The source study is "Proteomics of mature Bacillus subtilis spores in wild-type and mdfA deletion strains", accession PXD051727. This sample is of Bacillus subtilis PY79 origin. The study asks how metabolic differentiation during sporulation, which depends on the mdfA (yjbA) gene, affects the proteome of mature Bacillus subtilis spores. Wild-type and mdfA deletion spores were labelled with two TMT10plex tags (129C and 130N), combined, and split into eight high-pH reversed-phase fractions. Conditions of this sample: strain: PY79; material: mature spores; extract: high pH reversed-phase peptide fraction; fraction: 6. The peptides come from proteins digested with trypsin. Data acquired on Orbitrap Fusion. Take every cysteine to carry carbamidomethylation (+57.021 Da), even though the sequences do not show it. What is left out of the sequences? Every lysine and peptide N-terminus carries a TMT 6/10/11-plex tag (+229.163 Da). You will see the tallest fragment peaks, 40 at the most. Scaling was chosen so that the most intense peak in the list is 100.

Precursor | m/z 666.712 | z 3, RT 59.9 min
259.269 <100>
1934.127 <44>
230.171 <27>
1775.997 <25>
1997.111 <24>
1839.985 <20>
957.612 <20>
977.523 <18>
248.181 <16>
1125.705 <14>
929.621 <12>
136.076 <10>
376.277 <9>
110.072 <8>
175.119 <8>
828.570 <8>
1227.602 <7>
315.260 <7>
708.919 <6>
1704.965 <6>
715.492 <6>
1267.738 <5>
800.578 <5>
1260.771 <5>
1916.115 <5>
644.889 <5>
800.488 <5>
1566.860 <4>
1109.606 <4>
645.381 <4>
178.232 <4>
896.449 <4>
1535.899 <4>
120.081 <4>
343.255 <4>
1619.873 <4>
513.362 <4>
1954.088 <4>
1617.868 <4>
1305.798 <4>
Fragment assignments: imm(F) = 120.081, imm(Y) = 136.076, y1 = 175.119, cleaved tag = 230.171, b7^2+ = 644.889, p-64^3+ = 645.381, b8^2+ = 708.919, b2 = 715.492, a3 = 800.578, b3 = 828.570, a4 = 929.621, b4 = 957.612, y8-64 = 977.523, b6 = 1125.705
Possible peptides:
#1 QKLEPAYQFM[+15.9949]LR (0.99)
Formula: C86[13C]8H150N20[15N]2O23S | Calculated mass: 1997.1174 Da | From protein: Sulfite reductase [NADPH] hemoprotein beta-component (cysI, O32213) | Observed mass: 1997.114 Da | Order taken from the database: Q1-K2, P5-A6, F9-L11